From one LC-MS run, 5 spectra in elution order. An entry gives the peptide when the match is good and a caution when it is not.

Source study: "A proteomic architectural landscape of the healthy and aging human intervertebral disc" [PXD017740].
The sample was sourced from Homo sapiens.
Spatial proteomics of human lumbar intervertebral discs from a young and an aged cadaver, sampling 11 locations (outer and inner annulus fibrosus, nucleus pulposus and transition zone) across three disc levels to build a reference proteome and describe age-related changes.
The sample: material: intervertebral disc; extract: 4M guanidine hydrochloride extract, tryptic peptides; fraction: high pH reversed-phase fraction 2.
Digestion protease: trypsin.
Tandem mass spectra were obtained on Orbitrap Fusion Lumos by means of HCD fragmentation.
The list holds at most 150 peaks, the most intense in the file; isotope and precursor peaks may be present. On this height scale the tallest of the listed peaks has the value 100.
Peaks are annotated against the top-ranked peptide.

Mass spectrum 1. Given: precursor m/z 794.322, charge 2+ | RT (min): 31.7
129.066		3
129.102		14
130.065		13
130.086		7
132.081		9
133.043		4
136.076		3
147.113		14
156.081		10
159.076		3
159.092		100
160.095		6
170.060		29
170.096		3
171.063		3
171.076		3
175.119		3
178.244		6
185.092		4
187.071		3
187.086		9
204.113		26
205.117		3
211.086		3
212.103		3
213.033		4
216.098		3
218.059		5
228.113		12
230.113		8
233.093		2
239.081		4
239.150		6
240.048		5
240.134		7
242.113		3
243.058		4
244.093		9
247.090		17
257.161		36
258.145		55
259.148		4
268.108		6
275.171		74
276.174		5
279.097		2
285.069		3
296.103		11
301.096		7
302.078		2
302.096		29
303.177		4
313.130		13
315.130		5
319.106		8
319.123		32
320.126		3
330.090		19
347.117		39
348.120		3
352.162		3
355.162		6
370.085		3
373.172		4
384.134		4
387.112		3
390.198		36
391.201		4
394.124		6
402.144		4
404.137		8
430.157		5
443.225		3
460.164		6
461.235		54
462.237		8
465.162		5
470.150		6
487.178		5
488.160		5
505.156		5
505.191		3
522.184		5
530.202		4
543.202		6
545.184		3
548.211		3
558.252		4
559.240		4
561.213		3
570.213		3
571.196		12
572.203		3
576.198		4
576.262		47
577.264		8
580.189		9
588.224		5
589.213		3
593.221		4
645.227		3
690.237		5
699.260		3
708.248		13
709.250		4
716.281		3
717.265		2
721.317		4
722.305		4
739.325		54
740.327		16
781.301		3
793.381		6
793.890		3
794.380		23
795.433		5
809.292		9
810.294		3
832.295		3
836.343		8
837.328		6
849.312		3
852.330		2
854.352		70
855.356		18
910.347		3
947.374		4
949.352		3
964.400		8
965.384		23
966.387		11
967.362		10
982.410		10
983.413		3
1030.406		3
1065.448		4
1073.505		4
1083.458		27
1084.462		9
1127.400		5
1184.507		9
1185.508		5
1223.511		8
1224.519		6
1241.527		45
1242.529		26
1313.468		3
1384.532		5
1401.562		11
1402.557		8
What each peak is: 159.092 is imm W, 275.171 is y2, 854.352 is y7, 258.145 is y2-NH3, 461.235 is y4, 739.325 is y6, 576.262 is y5, 1241.527 is y11, 347.117 is b2, 390.198 is y3, 257.161 is y2-H2O, 319.123 is a2, 302.096 is int(DAD), 1083.458 is y9, 1242.529 is y11 M+1, 965.384 is y8-NH3, 855.356 is y7 M+1, 740.327 is y6 M+1, 147.113 is y1, 129.102 is y1-H2O, 966.387 is y8-NH3 M+1, 1401.562 is y12, 982.410 is y8, 1184.507 is y10, 1084.462 is y9 M+1, 244.093 is int(QN(deam)), 319.106 is int(C(cam)GT), 1223.511 is y11-H2O, 964.400 is y8-H2O, 577.264 is y5 M+1, 404.137 is b3, 230.113 is int(TQ), 836.343 is y7-H2O, 462.237 is y4 M+1, 1402.557 is y12 M+1, 130.086 is y1-NH3, 301.096 is int(C(cam)GT-H2O), 837.328 is y7-NH3, 1224.519 is y11-H2O M+1, 160.095 is imm W M+1, 394.124 is int(N(deam)YD), 218.059 is int(C(cam)G), 487.178 is b4-H2O, 465.162 is int(N(deam)YDA), 430.157 is int(DADQ), 1127.400 is b9, 588.224 is b5-H2O, 1185.508 is y10 M+1, 522.184 is int(QN(deam)YD), 315.130 is int(ADQ), 276.174 is y2 M+1, 1384.532 is y12-NH3, 721.317 is y6-H2O, 391.201 is y3 M+1, 1065.448 is y9-H2O, 559.240 is y5-NH3, 259.148 is y2-NH3 M+1, 558.252 is y5-H2O, 373.172 is y3-NH3, 133.043 is imm C(cam), 722.305 is y6-NH3, 983.413 is y8 M+1, 505.191 is b4, 320.126 is a2 M+1, 136.076 is imm Y, 832.295 is b7-NH3, 716.281 is b6-H2O, 1313.468 is b11, 187.071 is int(DA), 849.312 is b7, 443.225 is y4-H2O, 216.098 is int(QN(deam)-CO), 159.076 is int(GT), 212.103 is int(TQ-H2O), 348.120 is b2 M+1, 279.097 is int(N(deam)Y), 717.265 is b6-NH3
Call: WC(cam)GTTQN(deam)YDADQK [0.99]
Backbone bonds with an ion: 12 of 12; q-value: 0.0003; Source protein: Fibronectin (FN1, P02751)

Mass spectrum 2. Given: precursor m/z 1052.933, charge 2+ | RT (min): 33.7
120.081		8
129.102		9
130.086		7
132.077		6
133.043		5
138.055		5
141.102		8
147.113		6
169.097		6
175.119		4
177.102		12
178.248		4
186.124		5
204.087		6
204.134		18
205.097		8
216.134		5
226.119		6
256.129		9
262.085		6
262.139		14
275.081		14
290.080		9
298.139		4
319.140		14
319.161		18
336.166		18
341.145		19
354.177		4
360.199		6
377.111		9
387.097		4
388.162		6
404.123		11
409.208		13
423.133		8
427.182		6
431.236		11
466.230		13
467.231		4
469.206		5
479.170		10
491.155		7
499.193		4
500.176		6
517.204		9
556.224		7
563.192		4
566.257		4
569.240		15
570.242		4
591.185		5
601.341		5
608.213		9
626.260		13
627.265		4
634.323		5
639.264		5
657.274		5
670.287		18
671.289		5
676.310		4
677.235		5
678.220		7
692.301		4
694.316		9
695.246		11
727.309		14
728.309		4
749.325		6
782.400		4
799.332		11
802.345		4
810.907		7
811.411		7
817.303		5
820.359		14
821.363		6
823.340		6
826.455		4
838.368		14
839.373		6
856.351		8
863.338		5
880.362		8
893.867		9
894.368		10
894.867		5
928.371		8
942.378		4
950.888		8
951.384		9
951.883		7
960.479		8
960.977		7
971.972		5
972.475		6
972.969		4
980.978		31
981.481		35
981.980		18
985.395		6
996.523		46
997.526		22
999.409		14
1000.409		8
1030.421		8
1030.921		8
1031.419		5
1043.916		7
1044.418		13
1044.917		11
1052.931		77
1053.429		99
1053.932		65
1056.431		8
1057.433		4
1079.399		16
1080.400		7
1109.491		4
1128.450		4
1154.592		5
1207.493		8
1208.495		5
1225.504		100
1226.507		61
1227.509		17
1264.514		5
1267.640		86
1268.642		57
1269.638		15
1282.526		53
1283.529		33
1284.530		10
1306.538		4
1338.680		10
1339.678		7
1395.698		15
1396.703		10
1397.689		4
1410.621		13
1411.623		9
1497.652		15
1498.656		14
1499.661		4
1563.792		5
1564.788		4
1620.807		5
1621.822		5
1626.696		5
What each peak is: 1225.504 is y10, 1053.429 is parent 2+ M+1, 1052.931 is parent 2+, 1053.932 is parent 2+ M+2, 1226.507 is y10 M+1, 670.287 is y5, 1227.509 is y10 M+2, 569.240 is y4, 1497.652 is y12, 999.409 is y8, 319.140 is b3, 1498.656 is y12 M+1, 262.139 is y2, 1044.418 is parent-NH3 2+, 409.208 is y3, 1410.621 is y11, 177.102 is a2, 799.332 is y6, 1044.917 is parent-NH3 2+ M+1, 695.246 is b6, 404.123 is int(NC(cam)E), 479.170 is b4, 894.368 is y14 2+ M+1, 893.867 is y14 2+, 608.213 is b5, 129.102 is y1-H2O, 1411.623 is y11 M+1, 377.111 is int(C(cam)ES), 951.384 is y15 2+ M+1, 950.888 is y15 2+, 120.081 is imm F, 928.371 is y7, 205.097 is b2, 880.362 is b7, 1207.493 is y10-H2O, 423.133 is int(C(cam)FD), 1000.409 is y8 M+1, 556.224 is int(PEAEE), 678.220 is b6-NH3, 491.155 is int(NC(cam)ES), 951.883 is y15 2+ M+2, 130.086 is y1-NH3, 427.182 is int(PEAE), 749.325 is y12 2+, 147.113 is y1, 894.867 is y14 2+ M+2, 677.235 is b6-H2O, 1208.495 is y10-H2O M+1, 1626.696 is y13, 671.289 is y5 M+1, 133.043 is imm C(cam), 591.185 is b5-NH3, 657.274 is int(PEAEET), 863.338 is b7-NH3, 1499.661 is y12 M+2, 1128.450 is y9, 298.139 is int(PEA), 942.378 is y15-NH3 2+, 570.242 is y4 M+1, 1306.538 is b11
Call: GFNC(cam)ESK(cam)PEAEETC(cam)FDK [0.70]

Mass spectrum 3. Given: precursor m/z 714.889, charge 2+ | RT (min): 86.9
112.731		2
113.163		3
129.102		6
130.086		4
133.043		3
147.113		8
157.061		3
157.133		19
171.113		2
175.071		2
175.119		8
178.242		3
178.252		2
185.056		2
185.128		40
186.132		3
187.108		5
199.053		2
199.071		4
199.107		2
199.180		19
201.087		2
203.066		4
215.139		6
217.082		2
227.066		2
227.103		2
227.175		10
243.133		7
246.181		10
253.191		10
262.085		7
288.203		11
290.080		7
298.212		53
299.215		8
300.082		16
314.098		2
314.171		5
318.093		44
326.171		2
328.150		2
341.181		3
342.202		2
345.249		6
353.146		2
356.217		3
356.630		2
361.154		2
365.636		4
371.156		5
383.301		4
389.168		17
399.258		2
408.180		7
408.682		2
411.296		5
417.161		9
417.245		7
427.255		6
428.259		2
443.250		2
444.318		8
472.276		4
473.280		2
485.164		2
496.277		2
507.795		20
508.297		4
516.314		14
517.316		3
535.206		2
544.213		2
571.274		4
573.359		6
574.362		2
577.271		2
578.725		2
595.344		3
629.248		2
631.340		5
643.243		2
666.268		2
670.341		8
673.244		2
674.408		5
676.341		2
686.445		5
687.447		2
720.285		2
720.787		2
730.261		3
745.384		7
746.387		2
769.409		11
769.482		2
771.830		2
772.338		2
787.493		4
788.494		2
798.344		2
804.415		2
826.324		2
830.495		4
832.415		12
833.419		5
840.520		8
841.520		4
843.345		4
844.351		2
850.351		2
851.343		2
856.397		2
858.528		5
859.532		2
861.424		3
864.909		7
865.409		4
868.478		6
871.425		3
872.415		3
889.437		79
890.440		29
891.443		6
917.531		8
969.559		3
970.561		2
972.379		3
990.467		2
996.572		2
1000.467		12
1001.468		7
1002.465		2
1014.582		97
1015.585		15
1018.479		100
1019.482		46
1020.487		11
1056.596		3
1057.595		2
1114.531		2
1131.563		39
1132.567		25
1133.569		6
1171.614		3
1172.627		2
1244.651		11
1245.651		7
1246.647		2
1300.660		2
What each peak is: 1018.479 is y9, 889.437 is y8, 298.212 is b3, 1019.482 is y9 M+1, 185.128 is b2, 1131.563 is y10, 890.440 is y8 M+1, 1132.567 is y10 M+1, 157.133 is a2, 199.180 is int(LL-CO), 516.314 is y4, 1000.467 is y9-H2O, 832.415 is y7, 1020.487 is y9 M+2, 288.203 is y2, 1244.651 is y11, 227.175 is int(LL), 175.119 is y1, 299.215 is b3 M+1, 745.384 is y6, 243.133 is int(IQ(deam)), 1245.651 is y11 M+1, 417.245 is y3, 1001.468 is y9-H2O M+1, 891.443 is y8 M+2, 215.139 is int(IQ(deam)-CO), 1133.569 is y10 M+2, 411.296 is b4, 631.340 is y5, 833.419 is y7 M+1, 383.301 is a4, 186.132 is b2 M+1, 356.217 is int(LIQ(deam)), 871.425 is y8-H2O, 872.415 is y8-NH3, 517.316 is y4 M+1, 1002.465 is y9-H2O M+2, 342.202 is int(VEI), 746.387 is y6 M+1, 1246.647 is y11 M+2, 1114.531 is y10-NH3
Call: ALLIQ(deam)GSNDVEIR [0.99]
Backbone bonds with an ion: 11 of 12; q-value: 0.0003; Source protein: Collagen alpha-1(II) chain (COL2A1, P02458)

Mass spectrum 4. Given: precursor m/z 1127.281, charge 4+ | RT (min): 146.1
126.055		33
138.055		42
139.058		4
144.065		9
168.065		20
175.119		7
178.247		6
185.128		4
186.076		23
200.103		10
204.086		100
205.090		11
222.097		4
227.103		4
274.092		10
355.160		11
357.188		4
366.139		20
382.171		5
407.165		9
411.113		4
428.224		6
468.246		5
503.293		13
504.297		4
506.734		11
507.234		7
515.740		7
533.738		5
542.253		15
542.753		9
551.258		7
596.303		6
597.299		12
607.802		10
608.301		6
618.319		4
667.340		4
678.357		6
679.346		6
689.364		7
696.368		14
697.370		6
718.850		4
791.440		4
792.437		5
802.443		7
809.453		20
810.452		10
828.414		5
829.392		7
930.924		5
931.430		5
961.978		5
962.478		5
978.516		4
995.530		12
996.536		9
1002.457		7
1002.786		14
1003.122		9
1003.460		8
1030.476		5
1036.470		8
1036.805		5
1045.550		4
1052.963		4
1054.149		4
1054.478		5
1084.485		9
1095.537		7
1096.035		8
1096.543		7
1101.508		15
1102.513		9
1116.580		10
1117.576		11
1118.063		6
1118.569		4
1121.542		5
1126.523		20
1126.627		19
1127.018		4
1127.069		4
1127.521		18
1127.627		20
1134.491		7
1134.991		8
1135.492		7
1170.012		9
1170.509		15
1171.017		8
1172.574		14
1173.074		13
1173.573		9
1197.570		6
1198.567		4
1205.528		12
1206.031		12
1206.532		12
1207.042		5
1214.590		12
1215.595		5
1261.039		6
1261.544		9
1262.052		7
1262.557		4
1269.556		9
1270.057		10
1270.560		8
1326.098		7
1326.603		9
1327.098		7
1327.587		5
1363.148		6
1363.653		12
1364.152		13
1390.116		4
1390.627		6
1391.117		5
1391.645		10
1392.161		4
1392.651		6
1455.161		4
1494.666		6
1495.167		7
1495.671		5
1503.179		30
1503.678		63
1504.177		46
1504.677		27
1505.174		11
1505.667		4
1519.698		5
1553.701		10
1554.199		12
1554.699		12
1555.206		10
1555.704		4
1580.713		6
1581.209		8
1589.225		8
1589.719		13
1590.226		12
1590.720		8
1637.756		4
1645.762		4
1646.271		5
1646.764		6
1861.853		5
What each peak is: 1503.678 is y26 2+ M+1, 1504.177 is y26 2+ M+2, 1503.179 is y26 2+, 1504.677 is y26 2+ M+3, 542.253 is b10-H2O 2+, 1101.508 is b10, 1170.509 is y20 2+ M+1, 1002.786 is y26 3+ M+1, 503.293 is y4, 1589.719 is y28 2+ M+1, 1206.532 is y21 2+ M+2, 1554.699 is y27 2+ M+2, 1205.528 is y21 2+, 1206.031 is y21 2+ M+1, 1214.590 is b11, 1554.199 is y27 2+ M+1, 1590.226 is y28 2+ M+2, 355.160 is int(PEQ), 1117.576 is y10 M+1, 506.734 is b9-H2O 2+, 1116.580 is y10, 607.802 is b11 2+, 1553.701 is y27 2+, 1555.206 is y27 2+ M+3, 1270.057 is y22 2+ M+1, 1391.645 is y12, 1261.544 is y22-NH3 2+ M+1, 1003.122 is y26 3+ M+2, 1170.012 is y20 2+, 1102.513 is b10 M+1, 1326.603 is y23 2+ M+1, 542.753 is b10-H2O 2+ M+1, 1269.556 is y22 2+, 1084.485 is b10-NH3, 1171.017 is y20 2+ M+2, 1590.720 is y28 2+ M+3, 1589.225 is y28 2+, 1134.991 is y19 2+ M+1, 1003.460 is y26 3+ M+3, 1270.560 is y22 2+ M+2, 551.258 is b10 2+, 1326.098 is y23 2+, 1134.491 is y19 2+, 1495.167 is y26-NH3 2+ M+1, 515.740 is b9 2+, 1327.098 is y23 2+ M+2, 1135.492 is y19 2+ M+2, 802.443 is y7, 1002.457 is y26 3+, 1262.052 is y22-NH3 2+ M+2, 175.119 is y1, 507.234 is b9-H2O 2+ M+1, 689.364 is y6, 829.392 is b7, 1197.570 is b11-NH3, 428.224 is b4, 1646.764 is y29 2+ M+2, 1261.039 is y22-NH3 2+, 1392.651 is y12 M+1, 1494.666 is y26-NH3 2+, 596.303 is int(PEQLQ), 1390.627 is y24 2+ M+1, 608.301 is b11 2+ M+1, 1646.271 is y29 2+ M+1, 1207.042 is y21 2+ M+3, 1215.595 is b11 M+1, 1495.671 is y26-NH3 2+ M+2, 468.246 is int(PEQL), 1519.698 is y13, 1030.476 is b9, 931.430 is y16 2+ M+1, 930.924 is y16 2+, 618.319 is y5, 1045.550 is y9, 1645.762 is y29 2+, 667.340 is int(PEQLQA), 504.297 is y4 M+1, 1390.116 is y24 2+, 1118.569 is y10 M+2, 1198.567 is b11-NH3 M+1, 1262.557 is y22-NH3 2+ M+3, 357.188 is b3, 1052.963 is y18 2+
Call: AQ(deam)RAC(cam)LQNSAIIATPEQLQAAYEDGFHQC(cam)DAGWLADQTVR as its M+2 isotope [0.50]; alternatively AQRAC(cam)LQN(deam)SAIIATPEQLQAAYEDGFHQC(cam)DAGWLADQTVR as its M+2 isotope [0.35]; alternatively AQRAC(cam)LQ(deam)NSAIIATPEQLQAAYEDGFHQC(cam)DAGWLADQTVR as its M+2 isotope [0.05]
Source protein: Aggrecan core protein (ACAN, P16112)

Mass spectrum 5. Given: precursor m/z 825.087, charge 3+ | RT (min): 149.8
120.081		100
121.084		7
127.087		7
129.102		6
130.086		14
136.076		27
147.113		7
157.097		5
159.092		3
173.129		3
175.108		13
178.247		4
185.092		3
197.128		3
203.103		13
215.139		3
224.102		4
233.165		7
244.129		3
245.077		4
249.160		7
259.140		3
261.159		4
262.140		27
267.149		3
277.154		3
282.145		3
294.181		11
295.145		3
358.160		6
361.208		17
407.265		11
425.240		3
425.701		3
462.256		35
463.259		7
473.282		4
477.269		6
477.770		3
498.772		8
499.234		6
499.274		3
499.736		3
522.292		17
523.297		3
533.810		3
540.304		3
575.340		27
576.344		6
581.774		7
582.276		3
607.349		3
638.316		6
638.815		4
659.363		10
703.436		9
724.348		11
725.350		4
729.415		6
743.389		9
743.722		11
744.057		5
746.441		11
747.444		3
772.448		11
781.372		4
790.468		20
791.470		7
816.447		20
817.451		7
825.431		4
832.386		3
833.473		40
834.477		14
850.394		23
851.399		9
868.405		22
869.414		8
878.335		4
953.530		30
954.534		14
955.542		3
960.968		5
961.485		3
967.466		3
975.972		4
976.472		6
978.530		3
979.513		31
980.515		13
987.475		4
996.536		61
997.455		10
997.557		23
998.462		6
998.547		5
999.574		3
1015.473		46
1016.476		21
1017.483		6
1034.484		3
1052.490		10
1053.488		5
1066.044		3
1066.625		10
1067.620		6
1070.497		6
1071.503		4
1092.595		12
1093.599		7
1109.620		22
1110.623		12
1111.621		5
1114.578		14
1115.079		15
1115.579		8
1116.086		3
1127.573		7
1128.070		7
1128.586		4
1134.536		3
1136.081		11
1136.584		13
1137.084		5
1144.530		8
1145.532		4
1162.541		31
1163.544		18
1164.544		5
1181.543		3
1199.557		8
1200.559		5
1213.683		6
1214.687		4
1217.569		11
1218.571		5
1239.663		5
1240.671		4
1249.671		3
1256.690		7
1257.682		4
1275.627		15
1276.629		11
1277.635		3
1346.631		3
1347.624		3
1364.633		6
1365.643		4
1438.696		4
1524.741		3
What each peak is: 120.081 is imm F, 996.536 is y8, 833.473 is y7, 462.256 is y4, 979.513 is y8-NH3, 136.076 is imm Y, 262.140 is y2, 575.340 is y5, 1109.620 is y9, 816.447 is y7-NH3, 361.208 is y3, 522.292 is int(PPVLD), 130.086 is y1-NH3, 834.477 is y7 M+1, 203.103 is b2, 980.515 is y8-NH3 M+1, 1136.584 is y20 2+ M+1, 175.108 is a2, 1092.595 is y9-NH3, 1110.623 is y9 M+1, 407.265 is int(PPVL), 1217.569 is b12, 746.441 is y6, 1136.081 is y20 2+, 294.181 is int(PPV), 1052.490 is b11-H2O, 498.772 is y8 2+, 1199.557 is b12-H2O, 147.113 is y1, 233.165 is int(FL-CO), 817.451 is y7-NH3 M+1, 1128.070 is y20-NH3 2+ M+1, 121.084 is imm F M+1, 1256.690 is y10, 1127.573 is y20-NH3 2+, 249.160 is int(LY-CO), 1093.599 is y9-NH3 M+1, 463.259 is y4 M+1, 576.344 is y5 M+1, 1364.633 is b13, 129.102 is y1-H2O, 1070.497 is b11, 729.415 is y6-NH3, 1200.559 is b12-H2O M+1, 1053.488 is b11-H2O M+1, 1137.084 is y20 2+ M+2, 1218.571 is b12 M+1, 1239.663 is y10-NH3, 1111.621 is y9 M+2, 261.159 is int(FL), 1365.643 is b13 M+1, 1240.671 is y10-NH3 M+1, 1071.503 is b11 M+1, 978.530 is y8-H2O, 425.240 is int(PVLD), 499.274 is y8 2+ M+1, 747.444 is y6 M+1, 197.128 is int(PV), 523.297 is int(PPVLD) M+1, 267.149 is int(FF-CO), 185.092 is b2-H2O, 1346.631 is b13-H2O, 1347.624 is b13-H2O M+1, 259.140 is int(SK(carb)), 295.145 is int(FF), 215.139 is int(LT), 244.129 is y2-H2O, 277.154 is int(LY), 282.145 is b3-H2O
Call: TTPPVLDSDGSFFLYSK(carb)LTVDK [0.90]
Backbone bonds with an ion: 12 of 21; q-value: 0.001